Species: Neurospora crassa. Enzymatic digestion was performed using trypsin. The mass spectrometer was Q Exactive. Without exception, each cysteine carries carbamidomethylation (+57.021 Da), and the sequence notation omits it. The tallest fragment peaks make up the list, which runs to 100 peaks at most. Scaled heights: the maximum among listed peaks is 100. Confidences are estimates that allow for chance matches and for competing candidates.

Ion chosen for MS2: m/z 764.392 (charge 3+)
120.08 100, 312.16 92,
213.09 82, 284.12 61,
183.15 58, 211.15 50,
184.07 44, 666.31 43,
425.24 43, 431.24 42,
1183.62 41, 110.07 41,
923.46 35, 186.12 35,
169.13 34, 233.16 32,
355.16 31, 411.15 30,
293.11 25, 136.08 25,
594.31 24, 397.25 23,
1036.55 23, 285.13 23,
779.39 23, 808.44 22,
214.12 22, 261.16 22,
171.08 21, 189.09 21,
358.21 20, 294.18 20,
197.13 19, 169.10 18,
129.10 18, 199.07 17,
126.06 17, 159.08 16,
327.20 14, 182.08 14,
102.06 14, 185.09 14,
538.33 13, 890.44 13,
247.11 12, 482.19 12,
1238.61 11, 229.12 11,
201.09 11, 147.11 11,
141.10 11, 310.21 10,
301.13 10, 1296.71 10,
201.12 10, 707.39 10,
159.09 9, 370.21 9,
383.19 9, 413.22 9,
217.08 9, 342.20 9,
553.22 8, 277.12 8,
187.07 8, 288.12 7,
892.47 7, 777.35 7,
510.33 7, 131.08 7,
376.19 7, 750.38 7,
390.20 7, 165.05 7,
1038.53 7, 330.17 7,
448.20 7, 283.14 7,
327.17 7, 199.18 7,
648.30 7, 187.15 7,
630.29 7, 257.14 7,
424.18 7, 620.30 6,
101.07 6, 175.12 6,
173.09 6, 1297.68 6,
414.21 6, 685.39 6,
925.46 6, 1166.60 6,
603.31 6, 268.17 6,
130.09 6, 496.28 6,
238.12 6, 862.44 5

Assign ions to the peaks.
y(1)+ +K: 147.11
y(2)+ +F: 294.18
y(3)+ +H: 431.24
y(4)+ +Y: 594.31
y(5)+ +L: 707.39
y(6)+ +T: 808.44
y(7)+ +D: 923.46
y(8)+ +L: 1036.55
y(9)+ +F: 1183.62
y(10)+ +I: 1296.71
b(2)+ +ES: 217.08
y(1)-H2O+: 129.10
y(1)-NH3+: 130.09
y(3)-NH3+: 414.21
y(9)-NH3+: 1166.60
b(2)-H2O+: 199.07
b(4)-H2O+: 411.15
b(5)-H2O+: 482.19
b(6)-H2O+: 553.22
a(1)+: 102.06
a(2)+: 189.09
internal APV: 268.17
internal PDA: 284.12
internal PVD: 312.16
internal LDT: 330.17
internal DLI: 342.20
internal PDAA: 355.16
internal FLD: 376.19
internal APVD: 383.19
internal PVDL: 425.24
internal YHF: 448.20
internal PVDLI: 538.33
internal PVDLIF: 685.39
imm(H): 110.07
imm(F): 120.08
imm(Y): 136.08

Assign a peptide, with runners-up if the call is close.
ESPDAAPVDLIFLDTLYHFK - confident

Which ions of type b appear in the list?
b2.

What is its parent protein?
phosphoadenylyl-sulfate reductase (thioredoxin) (NCU02005, Q7SFM7), residues 188 to 207.

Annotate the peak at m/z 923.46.
The peak at m/z 923.46 is the ion y(7)+, which here means the last 7 residues (DTLYHFK), charge 1+.

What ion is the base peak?
Peak m/z 120.08 -> imm(F): the immonium ion of phenylalanine.